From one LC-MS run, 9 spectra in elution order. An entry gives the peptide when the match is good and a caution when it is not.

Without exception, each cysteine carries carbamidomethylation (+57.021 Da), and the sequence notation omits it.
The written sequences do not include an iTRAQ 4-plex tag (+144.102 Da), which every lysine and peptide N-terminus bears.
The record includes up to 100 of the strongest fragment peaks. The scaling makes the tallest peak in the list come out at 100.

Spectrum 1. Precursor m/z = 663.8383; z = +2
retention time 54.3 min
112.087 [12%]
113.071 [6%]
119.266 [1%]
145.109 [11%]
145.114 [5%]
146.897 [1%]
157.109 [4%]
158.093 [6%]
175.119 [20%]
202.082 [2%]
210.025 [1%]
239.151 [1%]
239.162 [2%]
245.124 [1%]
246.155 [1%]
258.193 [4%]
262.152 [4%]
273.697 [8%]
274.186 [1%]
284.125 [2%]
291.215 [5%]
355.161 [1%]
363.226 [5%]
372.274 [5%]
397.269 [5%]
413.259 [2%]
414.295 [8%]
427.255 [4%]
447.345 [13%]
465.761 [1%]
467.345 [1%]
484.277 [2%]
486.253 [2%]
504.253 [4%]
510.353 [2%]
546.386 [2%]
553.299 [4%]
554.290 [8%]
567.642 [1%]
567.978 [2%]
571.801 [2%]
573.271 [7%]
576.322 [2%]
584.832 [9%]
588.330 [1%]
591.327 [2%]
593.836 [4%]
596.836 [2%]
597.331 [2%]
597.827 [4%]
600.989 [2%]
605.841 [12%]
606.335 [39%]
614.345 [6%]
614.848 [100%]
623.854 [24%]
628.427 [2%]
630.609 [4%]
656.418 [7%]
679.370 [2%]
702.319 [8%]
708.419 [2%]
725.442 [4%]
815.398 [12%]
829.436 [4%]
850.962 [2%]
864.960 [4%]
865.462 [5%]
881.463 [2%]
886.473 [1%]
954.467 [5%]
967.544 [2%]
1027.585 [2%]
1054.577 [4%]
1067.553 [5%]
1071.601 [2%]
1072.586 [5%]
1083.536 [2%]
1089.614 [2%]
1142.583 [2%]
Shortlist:
1. IRIES(ph)QNSR | near certain
Explained peaks: y1 at 175.119, y2 at 262.152, y4 at 504.253, b1 at 258.193, b2 at 414.295, b4 at 656.418, y1-H2O at 157.109, y1-NH3 at 158.093, y2-NH3 at 245.124, y5-H3PO4 at 573.271, y6-H3PO4 at 702.319, y7-H3PO4 at 815.398, y8-H3PO4++ at 486.253, b2-NH3 at 397.269, b3-NH3 at 510.353, b5-H3PO4 at 725.442, b5-H3PO4++ at 363.226, b6-H3PO4++ at 427.255, b7-H3PO4 at 967.544, b7-H3PO4++ at 484.277, b8-H3PO4 at 1054.577, a4 at 628.427, parent-H3PO4++ at 614.848, int(NS) at 202.082, R-NH3 immonium at 112.087, intact tag at 145.109

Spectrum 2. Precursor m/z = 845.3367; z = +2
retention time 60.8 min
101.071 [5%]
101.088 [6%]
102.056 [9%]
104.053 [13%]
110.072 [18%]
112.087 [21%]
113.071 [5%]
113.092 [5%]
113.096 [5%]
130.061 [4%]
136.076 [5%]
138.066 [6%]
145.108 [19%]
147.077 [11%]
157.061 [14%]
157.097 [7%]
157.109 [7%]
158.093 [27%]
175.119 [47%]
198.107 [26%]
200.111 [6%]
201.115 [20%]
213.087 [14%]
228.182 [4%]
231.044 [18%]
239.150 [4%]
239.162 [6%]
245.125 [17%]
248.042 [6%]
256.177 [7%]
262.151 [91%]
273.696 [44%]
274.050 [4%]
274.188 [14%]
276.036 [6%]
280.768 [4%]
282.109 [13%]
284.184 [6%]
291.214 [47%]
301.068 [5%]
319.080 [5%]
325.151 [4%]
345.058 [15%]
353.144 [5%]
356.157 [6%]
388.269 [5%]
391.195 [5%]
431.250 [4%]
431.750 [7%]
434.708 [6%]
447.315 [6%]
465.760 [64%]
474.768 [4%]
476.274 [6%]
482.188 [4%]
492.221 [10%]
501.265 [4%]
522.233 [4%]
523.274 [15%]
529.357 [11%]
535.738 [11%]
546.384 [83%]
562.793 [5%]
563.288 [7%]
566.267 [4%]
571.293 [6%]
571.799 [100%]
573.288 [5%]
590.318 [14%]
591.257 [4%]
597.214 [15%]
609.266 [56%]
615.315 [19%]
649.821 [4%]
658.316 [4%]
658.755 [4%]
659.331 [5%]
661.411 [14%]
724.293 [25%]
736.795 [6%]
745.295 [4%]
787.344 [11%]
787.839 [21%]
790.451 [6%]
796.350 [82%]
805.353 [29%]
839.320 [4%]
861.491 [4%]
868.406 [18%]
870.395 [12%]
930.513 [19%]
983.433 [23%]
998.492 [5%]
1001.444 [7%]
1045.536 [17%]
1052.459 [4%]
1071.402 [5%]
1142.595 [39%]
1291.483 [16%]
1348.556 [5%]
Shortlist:
1. RGYS(ph)YDDSMESR | near certain
Explained peaks: y1 at 175.119, y2 at 262.151, y3 at 391.195, y4 at 522.233, y5 at 609.266, y6 at 724.293, y7 at 839.320, y1-H2O at 157.109, y1-NH3 at 158.093, y2-NH3 at 245.125, y5-H2O at 591.257, y9-H3PO4 at 1071.402, y11-H3PO4 at 1291.483, b4-H3PO4 at 590.318, b6-H3PO4 at 868.406, b6-H3PO4++ at 434.708, b7-H3PO4 at 983.433, b7-H3PO4++ at 492.221, b8-H3PO4++ at 535.738, parent-H3PO4++ at 796.350, E immonium at 102.056, M immonium at 104.053, R-NH3 immonium at 112.087, Y immonium at 136.076, intact tag at 145.108, R-NH3 immonium isotope at 113.092

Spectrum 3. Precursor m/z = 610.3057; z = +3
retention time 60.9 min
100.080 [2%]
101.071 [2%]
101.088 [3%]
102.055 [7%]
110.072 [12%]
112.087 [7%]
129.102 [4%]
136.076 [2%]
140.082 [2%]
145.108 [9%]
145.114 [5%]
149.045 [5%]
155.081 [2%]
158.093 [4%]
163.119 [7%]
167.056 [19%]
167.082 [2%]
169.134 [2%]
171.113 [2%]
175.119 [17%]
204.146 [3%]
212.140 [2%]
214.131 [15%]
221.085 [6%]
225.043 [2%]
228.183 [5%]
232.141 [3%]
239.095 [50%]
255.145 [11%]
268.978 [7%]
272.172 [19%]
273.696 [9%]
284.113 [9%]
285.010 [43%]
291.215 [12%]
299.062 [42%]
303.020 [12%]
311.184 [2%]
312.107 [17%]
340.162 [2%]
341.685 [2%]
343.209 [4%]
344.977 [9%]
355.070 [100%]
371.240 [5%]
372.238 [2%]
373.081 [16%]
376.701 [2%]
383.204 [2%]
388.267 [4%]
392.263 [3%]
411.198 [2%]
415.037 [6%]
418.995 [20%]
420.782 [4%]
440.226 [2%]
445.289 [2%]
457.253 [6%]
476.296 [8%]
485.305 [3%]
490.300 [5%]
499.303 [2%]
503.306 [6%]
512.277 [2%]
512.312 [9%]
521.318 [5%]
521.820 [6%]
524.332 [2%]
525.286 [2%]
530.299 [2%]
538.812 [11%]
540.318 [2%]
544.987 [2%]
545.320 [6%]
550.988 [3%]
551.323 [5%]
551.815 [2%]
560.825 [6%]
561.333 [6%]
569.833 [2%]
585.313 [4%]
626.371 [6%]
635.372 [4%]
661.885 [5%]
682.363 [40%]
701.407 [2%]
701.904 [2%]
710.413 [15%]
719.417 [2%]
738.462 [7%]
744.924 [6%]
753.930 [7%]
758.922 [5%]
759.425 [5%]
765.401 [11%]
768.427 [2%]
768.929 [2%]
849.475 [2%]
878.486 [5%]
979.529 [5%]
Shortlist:
1. S(ph)PAKTIT(ph)PQNAPR | near certain
Explained peaks: y1 at 175.119, y2 at 272.172, y3 at 343.209, y4 at 457.253, y5 at 585.313, y6 at 682.363, y6++ at 341.685, b1 at 312.107, b4++ at 376.701, y1-NH3 at 158.093, y2-NH3 at 255.145, y4-NH3 at 440.226, y7-H3PO4 at 765.401, y7-H3PO4++ at 383.204, y8-H3PO4 at 878.486, y9-H3PO4 at 979.529, y10-H3PO4++ at 626.371, y11-H3PO4++ at 661.885, y12-H3PO4++ at 710.413, b2-H3PO4 at 311.184, b7-H3PO4++ at 525.286, a1 at 284.113, int(PQN) at 340.162, int(PQNA) at 411.198, int(AKT) at 445.289, Q immonium at 101.071, R-NH3 immonium at 112.087, intact tag at 145.108

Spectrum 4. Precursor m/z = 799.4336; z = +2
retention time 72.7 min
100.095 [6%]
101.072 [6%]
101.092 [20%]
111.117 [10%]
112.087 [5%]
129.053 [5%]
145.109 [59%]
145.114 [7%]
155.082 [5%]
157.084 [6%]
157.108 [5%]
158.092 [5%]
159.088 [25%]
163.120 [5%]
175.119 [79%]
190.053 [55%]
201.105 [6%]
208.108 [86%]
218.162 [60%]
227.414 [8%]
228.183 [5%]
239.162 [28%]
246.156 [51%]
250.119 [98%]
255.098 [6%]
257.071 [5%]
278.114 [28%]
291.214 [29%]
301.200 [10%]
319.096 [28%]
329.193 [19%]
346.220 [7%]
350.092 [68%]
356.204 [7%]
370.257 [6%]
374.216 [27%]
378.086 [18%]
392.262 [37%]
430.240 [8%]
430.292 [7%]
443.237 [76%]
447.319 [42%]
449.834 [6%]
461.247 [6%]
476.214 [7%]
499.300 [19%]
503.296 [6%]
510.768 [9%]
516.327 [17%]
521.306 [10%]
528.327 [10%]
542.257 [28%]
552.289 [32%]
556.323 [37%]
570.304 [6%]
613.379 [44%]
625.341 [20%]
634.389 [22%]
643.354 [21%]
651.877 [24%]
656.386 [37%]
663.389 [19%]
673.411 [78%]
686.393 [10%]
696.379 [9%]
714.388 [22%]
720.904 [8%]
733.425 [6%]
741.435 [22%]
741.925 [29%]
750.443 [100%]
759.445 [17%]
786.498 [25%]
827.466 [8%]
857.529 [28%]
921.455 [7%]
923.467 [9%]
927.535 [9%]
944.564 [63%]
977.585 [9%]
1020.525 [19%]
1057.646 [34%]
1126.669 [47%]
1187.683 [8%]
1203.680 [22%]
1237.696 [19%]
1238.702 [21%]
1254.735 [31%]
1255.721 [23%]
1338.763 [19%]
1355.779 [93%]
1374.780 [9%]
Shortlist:
1. TQS(ph)LSALPKER | near certain
Explained peaks: y1 at 175.119, y4 at 673.411, y5 at 786.498, y6 at 857.529, y7 at 944.564, y8 at 1057.646, b1 at 246.156, b2 at 374.216, y1-H2O at 157.108, y1-NH3 at 158.092, y4-NH3 at 656.386, y7-NH3 at 927.535, y9-H3PO4 at 1126.669, y10-H3PO4 at 1254.735, b2-H2O at 356.204, b3-H3PO4 at 443.237, b4-H3PO4 at 556.323, b5-H3PO4 at 643.354, b6-H3PO4 at 714.388, b7-H3PO4 at 827.466, b10-H3PO4++ at 663.389, a1 at 218.162, a2 at 346.220, parent-H3PO4++ at 750.443, int(PKE) at 499.300, Q immonium at 101.072, R-NH3 immonium at 112.087, intact tag at 145.109

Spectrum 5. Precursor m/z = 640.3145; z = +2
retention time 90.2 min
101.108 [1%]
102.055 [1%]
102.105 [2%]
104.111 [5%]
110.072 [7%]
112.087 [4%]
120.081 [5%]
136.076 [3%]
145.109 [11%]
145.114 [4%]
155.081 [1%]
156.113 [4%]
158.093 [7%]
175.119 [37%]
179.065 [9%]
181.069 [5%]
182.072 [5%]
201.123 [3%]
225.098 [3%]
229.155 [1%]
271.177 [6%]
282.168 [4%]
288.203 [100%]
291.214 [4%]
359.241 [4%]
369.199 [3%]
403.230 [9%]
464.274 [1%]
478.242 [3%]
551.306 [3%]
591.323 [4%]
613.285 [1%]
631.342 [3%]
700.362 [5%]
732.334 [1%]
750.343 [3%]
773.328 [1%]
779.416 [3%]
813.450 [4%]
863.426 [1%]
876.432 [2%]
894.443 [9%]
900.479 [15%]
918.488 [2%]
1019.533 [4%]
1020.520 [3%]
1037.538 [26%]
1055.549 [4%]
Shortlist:
1. HSLS(ph)LDDIR | near certain
Explained peaks: y1 at 175.119, y2 at 288.203, y3 at 403.230, y5 at 631.342, b1 at 282.168, b2 at 369.199, y1-NH3 at 158.093, y2-NH3 at 271.177, y6-H3PO4 at 700.362, y7-H3PO4 at 813.450, y8-H3PO4 at 900.479, b3-H2O at 464.274, b4-H3PO4 at 551.306, b6-H3PO4 at 779.416, b7-H3PO4 at 894.443, parent-H3PO4++ at 591.323, int(SL) at 201.123, H immonium at 110.072, R-NH3 immonium at 112.087, intact tag at 145.109

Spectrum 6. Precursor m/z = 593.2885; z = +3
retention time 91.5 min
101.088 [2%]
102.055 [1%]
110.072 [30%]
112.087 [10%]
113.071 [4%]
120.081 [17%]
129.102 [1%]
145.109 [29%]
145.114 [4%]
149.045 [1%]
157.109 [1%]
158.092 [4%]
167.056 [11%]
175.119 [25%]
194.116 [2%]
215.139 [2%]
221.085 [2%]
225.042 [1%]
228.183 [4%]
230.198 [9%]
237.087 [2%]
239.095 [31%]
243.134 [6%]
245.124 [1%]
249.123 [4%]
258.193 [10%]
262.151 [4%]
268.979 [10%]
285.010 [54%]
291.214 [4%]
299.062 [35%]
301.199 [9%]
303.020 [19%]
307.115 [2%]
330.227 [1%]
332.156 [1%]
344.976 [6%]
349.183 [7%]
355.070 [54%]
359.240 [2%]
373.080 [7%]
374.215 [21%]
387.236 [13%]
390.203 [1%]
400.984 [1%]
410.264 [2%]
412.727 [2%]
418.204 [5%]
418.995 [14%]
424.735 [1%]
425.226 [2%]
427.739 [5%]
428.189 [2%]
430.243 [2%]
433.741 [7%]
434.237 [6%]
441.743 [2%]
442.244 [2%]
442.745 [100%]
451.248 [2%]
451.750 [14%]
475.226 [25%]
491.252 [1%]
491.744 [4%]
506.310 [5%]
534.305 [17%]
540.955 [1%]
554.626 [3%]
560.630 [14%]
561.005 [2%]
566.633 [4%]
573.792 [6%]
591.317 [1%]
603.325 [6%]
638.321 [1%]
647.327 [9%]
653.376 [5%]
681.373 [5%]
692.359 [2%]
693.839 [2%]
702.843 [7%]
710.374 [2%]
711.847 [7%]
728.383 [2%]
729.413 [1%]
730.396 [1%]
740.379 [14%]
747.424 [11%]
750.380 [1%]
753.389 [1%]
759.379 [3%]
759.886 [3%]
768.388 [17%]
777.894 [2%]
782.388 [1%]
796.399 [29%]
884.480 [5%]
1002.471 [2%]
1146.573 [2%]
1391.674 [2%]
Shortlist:
1. LEFFDHKGS(ph)SSR | near certain
Explained peaks: y1 at 175.119, y2 at 262.151, y3 at 349.183, b1 at 258.193, b2 at 387.236, b3 at 534.305, b4 at 681.373, b5 at 796.399, b7++ at 603.325, y1-H2O at 157.109, y1-NH3 at 158.092, y2-NH3 at 245.124, y3-NH3 at 332.156, y4-H3PO4 at 418.204, y5-H3PO4 at 475.226, y6-H3PO4 at 747.424, y6-H3PO4++ at 374.215, y7-H3PO4 at 884.480, y7-H3PO4++ at 442.745, y9-H3PO4 at 1146.573, y9-H3PO4++ at 573.792, y10-H3PO4++ at 647.327, y11-H3PO4++ at 711.847, b11-H3PO4++ at 753.389, a1 at 230.198, a2 at 359.240, a3 at 506.310, a4 at 653.376, parent-H3PO4+++ at 560.630, int(KG) at 330.227, int(HK) at 410.264, E immonium at 102.055, H immonium at 110.072, R-NH3 immonium at 112.087, F immonium at 120.081, intact tag at 145.109

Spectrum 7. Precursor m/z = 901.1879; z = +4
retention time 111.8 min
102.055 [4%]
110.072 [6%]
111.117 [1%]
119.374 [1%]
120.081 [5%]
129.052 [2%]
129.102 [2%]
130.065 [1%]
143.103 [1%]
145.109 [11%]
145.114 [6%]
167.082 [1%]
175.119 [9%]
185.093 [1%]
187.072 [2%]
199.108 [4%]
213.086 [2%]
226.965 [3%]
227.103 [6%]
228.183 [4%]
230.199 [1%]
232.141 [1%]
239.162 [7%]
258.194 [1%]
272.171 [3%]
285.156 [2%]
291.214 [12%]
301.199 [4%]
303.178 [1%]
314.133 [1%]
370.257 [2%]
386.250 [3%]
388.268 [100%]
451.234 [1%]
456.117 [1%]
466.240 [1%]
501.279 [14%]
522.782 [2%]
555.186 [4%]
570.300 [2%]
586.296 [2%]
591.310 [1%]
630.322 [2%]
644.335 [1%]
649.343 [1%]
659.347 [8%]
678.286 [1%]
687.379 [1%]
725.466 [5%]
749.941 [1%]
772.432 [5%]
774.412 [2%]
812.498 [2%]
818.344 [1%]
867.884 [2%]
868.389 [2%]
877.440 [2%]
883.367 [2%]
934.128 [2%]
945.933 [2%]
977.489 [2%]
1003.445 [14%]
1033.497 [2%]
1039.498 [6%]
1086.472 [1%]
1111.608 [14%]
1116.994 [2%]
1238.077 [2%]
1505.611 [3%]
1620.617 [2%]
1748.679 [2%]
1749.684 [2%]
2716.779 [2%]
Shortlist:
1. LGADES(ph)EEEGRSFSNVGDPEIIKSPSDPK | likely
2. LGADESEEEGRS(ph)FSNVGDPEIIKSPSDPK | long shot
3. LGADESEEEGRSFS(ph)NVGDPEIIKSPSDPK | long shot
The fragments leave the site open.
Explained peaks under the best match: y1 at 291.214, y2 at 388.268, y5 at 687.379, y6 at 774.412, y11++ at 749.941, b1 at 258.194, b3 at 386.250, b4 at 501.279, b5 at 630.322, y2-H2O at 370.257, b9-H3PO4 at 1086.472, b15-H3PO4++ at 867.884, b17-H3PO4++ at 945.933, b18-H3PO4++ at 1003.445, a1 at 230.199, int(SP-H2O) at 167.082, int(SP) at 185.093, int(AD) at 187.072, int(PE-CO) at 199.108, int(DP) at 213.086, int(PE) at 227.103, int(PEIIK) at 725.466, int(PEIIKS) at 812.498, E immonium at 102.055, F immonium at 120.081, intact tag at 145.109, b15-H3PO4++ isotope at 868.389

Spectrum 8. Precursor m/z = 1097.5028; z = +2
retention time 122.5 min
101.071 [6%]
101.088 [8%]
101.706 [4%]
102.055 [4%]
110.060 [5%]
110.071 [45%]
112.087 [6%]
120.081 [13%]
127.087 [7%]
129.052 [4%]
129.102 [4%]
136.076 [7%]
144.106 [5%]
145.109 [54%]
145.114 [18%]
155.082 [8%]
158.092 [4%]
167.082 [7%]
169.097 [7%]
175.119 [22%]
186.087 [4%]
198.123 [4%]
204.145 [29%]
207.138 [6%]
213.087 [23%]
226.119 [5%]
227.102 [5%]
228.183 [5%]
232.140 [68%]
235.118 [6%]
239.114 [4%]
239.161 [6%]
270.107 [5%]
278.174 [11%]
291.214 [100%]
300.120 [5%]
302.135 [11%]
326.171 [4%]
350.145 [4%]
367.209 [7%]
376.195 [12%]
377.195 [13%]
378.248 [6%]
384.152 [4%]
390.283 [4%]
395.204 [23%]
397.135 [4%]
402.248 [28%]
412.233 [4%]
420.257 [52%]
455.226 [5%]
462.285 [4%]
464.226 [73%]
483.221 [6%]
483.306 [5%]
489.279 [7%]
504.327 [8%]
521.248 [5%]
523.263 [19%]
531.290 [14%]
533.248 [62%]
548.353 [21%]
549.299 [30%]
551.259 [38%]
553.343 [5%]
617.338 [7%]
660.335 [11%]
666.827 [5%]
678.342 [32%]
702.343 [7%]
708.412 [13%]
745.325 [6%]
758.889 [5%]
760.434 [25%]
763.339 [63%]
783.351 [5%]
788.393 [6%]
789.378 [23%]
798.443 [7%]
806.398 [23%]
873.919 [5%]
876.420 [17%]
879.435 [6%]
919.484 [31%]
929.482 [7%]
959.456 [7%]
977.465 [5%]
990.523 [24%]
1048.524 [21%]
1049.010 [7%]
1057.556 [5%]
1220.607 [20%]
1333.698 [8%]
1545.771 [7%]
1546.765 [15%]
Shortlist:
1. SREM(ox)VRS(ph)GVS(ph)HVEEK | toss-up
2. S(ph)REM(ox)VRSGVS(ph)HVEEK | long shot
3. S(ph)REM(ox)VRS(ph)GVSHVEEK | long shot
The fragments leave the site open.
Explained peaks under the best match: y1 at 291.214, y2 at 420.257, y3 at 549.299, b1 at 232.140, b6 at 919.484, y2-H2O at 402.248, y3-H2O at 531.290, b8-H3PO4++ at 523.263, a1 at 204.145, E immonium at 102.055, H immonium at 110.071, R-NH3 immonium at 112.087, intact tag at 145.109

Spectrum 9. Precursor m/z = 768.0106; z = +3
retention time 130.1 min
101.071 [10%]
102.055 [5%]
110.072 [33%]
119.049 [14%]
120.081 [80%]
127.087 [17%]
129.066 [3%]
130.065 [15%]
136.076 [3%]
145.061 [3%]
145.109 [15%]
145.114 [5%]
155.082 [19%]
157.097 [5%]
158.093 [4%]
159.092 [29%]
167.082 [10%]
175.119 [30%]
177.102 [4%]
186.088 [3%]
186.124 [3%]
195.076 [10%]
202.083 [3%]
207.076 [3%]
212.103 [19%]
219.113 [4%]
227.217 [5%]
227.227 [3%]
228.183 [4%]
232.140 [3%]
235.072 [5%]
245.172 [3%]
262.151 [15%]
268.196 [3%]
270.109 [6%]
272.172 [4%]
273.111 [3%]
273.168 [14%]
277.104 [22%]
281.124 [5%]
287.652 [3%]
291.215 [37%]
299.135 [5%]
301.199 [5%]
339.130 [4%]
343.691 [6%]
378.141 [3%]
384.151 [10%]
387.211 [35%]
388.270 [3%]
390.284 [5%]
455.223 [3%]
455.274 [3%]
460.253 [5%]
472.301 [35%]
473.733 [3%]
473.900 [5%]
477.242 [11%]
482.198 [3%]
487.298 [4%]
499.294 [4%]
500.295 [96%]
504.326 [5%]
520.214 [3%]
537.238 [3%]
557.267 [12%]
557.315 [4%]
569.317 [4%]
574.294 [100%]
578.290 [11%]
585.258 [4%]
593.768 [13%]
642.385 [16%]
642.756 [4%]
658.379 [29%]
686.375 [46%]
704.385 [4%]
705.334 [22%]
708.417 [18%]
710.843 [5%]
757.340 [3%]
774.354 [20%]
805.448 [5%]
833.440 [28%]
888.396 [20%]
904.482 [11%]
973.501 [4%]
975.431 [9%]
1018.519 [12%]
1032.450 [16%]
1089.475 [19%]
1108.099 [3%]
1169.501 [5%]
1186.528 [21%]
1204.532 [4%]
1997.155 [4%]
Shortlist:
1. QNLWFANPGGSNS(ph)MPSQSR | near certain
Explained peaks: y1 at 175.119, y2 at 262.151, y4 at 477.242, y5 at 574.294, y5++ at 287.652, y6 at 705.334, y12++ at 642.756, b1 at 273.168, b2 at 387.211, b3 at 500.295, b4 at 686.375, b5 at 833.440, b6 at 904.482, b7 at 1018.519, y1-NH3 at 158.093, y5-NH3 at 557.267, y7-H3PO4 at 774.354, y8-H3PO4 at 888.396, y9-H3PO4 at 975.431, y10-H3PO4 at 1032.450, y11-H3PO4 at 1089.475, y12-H3PO4 at 1186.528, y12-H3PO4++ at 593.768, a1 at 245.172, a3 at 472.301, a4 at 658.379, a5 at 805.448, int(PG-CO) at 127.087, int(GS) at 145.061, int(PG) at 155.082, int(AN) at 186.088, int(SN) at 202.083, int(NP) at 212.103, int(FA) at 219.113, int(PGGS) at 299.135, Q immonium at 101.071, F immonium at 120.081, W immonium at 159.092, intact tag at 145.109

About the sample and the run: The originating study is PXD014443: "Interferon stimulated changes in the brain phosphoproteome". Derived from Mus musculus. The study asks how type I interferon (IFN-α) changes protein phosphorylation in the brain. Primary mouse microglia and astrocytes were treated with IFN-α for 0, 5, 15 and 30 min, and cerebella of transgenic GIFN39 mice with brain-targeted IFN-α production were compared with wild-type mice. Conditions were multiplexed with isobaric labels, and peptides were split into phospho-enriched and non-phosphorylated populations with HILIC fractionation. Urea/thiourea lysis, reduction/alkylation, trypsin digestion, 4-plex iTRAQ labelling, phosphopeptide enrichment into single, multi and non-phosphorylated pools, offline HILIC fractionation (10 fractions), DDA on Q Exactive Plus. The sample: material: primary astrocytes; extract: singly phosphorylated peptides; fraction: 2. The sample was digested using trypsin.